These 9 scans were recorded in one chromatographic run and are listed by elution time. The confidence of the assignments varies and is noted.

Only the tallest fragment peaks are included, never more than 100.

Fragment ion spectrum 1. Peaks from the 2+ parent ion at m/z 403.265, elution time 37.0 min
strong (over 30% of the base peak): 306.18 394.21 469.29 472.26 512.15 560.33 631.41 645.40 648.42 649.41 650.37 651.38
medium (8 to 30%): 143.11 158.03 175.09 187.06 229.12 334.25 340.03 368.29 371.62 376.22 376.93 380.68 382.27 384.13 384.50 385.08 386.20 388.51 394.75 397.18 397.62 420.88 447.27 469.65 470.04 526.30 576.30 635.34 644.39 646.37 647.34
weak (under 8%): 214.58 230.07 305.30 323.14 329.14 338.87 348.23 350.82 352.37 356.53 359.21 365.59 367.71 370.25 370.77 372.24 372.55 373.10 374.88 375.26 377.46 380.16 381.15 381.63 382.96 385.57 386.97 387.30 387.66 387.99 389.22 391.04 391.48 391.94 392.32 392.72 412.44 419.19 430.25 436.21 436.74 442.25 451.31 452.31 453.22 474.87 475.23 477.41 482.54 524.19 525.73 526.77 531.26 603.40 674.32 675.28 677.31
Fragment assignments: no assignments
Sequence: unidentified

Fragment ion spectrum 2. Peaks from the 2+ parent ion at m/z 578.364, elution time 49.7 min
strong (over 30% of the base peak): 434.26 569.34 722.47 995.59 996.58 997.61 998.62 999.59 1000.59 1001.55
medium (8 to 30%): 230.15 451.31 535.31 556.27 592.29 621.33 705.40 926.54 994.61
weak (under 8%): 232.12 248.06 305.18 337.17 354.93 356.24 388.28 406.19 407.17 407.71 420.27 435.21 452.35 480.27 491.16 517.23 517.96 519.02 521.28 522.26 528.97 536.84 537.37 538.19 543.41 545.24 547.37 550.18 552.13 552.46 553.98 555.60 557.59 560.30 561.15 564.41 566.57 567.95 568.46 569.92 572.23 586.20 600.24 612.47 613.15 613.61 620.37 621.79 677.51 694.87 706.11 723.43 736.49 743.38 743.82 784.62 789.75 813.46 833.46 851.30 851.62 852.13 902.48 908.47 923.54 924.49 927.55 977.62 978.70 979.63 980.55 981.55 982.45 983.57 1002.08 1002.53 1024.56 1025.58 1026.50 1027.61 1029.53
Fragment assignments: no assignments
Sequence: no confident match

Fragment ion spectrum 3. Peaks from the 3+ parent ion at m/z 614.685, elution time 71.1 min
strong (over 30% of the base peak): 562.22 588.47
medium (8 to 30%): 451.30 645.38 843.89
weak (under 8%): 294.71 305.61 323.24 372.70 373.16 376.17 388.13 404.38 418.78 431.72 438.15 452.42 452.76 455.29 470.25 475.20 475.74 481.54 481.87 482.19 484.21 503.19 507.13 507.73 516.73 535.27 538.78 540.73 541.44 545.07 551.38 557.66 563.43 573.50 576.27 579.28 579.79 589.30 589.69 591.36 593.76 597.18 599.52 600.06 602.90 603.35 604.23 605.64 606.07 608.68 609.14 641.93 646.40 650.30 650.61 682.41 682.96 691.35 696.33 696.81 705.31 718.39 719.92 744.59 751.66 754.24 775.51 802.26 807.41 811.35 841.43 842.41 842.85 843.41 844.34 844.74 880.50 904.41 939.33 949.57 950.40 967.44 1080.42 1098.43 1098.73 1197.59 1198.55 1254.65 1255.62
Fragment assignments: no assignments
Sequence: not identified

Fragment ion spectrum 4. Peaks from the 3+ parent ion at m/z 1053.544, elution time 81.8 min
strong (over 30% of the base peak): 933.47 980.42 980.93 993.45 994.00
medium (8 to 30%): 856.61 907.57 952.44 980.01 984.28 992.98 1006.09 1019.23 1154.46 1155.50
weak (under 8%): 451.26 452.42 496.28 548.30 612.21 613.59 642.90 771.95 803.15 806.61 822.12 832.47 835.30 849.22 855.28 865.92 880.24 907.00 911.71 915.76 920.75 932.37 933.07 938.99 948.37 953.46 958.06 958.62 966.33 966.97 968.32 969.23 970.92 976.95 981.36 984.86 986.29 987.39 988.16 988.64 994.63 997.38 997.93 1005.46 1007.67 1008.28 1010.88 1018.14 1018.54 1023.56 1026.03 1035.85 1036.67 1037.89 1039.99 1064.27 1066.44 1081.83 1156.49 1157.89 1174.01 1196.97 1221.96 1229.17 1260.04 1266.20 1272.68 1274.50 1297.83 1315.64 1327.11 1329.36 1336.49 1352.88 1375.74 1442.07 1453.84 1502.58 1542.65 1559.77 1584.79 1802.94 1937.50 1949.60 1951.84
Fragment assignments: no assignments
Sequence: unknown

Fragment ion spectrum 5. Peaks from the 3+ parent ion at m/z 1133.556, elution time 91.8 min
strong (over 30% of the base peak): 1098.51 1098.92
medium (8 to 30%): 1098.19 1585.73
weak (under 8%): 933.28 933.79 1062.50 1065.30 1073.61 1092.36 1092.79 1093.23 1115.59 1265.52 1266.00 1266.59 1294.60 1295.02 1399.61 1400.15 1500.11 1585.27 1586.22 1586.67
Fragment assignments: no assignments
Sequence: not identified

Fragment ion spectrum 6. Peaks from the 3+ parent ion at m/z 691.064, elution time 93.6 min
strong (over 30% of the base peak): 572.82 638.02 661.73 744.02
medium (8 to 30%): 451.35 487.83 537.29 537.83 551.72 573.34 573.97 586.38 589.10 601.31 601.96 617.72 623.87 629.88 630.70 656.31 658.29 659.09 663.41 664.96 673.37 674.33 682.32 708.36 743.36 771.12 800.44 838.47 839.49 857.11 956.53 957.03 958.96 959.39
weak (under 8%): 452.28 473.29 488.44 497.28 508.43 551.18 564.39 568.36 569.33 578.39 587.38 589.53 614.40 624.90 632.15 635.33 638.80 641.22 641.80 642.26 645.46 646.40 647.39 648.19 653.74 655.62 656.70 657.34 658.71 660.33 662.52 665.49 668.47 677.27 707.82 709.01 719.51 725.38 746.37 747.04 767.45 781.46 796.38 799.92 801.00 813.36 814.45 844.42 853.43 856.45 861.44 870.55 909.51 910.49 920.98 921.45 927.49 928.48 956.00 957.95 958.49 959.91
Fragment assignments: no assignments
Sequence: no peptide assigned

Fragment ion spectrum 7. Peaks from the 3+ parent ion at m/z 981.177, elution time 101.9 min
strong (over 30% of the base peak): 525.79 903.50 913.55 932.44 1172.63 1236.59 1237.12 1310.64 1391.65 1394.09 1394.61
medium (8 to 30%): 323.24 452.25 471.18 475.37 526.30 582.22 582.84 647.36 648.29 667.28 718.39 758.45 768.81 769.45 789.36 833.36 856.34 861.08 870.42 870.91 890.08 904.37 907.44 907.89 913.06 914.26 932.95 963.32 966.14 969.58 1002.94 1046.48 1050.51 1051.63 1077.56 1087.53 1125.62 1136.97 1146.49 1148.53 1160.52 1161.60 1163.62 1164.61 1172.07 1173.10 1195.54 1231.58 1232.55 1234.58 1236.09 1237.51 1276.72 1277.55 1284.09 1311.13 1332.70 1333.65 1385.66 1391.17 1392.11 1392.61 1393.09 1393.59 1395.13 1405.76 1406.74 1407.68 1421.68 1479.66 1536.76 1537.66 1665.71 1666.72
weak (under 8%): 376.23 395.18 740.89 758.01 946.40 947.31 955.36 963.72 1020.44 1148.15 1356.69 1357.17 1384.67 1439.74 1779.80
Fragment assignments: no assignments
Sequence: no confident match

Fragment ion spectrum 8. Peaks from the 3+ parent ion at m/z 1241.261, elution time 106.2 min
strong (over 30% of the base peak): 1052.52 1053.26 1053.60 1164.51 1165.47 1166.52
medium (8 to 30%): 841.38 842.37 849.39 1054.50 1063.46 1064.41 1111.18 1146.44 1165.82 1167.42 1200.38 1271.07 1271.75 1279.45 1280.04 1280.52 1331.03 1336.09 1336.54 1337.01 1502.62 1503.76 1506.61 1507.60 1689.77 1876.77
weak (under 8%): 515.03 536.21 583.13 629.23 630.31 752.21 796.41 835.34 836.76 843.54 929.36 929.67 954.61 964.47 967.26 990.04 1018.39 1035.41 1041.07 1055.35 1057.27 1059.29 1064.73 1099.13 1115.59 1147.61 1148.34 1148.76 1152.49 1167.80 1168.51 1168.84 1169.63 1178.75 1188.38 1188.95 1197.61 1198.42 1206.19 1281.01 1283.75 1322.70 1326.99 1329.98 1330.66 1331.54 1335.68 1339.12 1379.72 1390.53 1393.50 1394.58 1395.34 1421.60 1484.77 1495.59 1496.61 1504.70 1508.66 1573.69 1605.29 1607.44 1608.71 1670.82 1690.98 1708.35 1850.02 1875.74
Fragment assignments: 629.23 y5 | 841.38 y7 | 1052.52 y9 | 1165.82 y10 | 1280.04 y22^2 | 1379.72 y24^2 | 835.34 b6 | 964.47 b7 | 1063.46 b8 | 1164.51 b9 | 1502.62 b13 | 1197.61 b20^2 | 1336.09 b22^2 | 1146.44 b9-18 | 1484.77 b13-18 | 1670.82 b14-18 | 1064.41 b8 isotope | 1503.76 b13 isotope
Sequence: (tmtpro)-TDAEGGEVTPGAIWSVFQDEYLPNPDNPWGR (90%)
Mods: a TMTpro tag on the N-terminus

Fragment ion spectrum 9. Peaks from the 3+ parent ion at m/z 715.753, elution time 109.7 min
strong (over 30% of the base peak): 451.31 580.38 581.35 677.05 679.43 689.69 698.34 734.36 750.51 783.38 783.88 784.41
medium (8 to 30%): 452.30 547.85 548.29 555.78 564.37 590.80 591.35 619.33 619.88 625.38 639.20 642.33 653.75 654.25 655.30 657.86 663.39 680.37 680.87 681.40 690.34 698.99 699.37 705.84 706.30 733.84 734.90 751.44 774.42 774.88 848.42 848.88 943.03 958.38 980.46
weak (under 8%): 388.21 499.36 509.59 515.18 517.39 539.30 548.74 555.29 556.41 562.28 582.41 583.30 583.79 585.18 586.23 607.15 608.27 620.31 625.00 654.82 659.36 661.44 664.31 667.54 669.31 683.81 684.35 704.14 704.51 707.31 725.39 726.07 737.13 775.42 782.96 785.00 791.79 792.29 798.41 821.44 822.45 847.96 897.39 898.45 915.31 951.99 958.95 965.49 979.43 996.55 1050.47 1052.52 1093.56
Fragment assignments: no assignments
Sequence: no confident match

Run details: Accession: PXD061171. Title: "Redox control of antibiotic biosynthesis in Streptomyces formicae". organism=Streptomyces formicae. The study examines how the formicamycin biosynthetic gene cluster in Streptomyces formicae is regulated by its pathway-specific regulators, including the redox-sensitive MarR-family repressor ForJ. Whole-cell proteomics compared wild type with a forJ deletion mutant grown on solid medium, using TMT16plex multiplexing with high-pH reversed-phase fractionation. Recorded for this sample: material: whole-cell biomass; medium: SFM agar; time: 5 days growth. Proteolysis was carried out with trypsin. Instrument: Orbitrap Eclipse, CID. Fragments were measured at unit resolution, so match them within 0.5 m/z.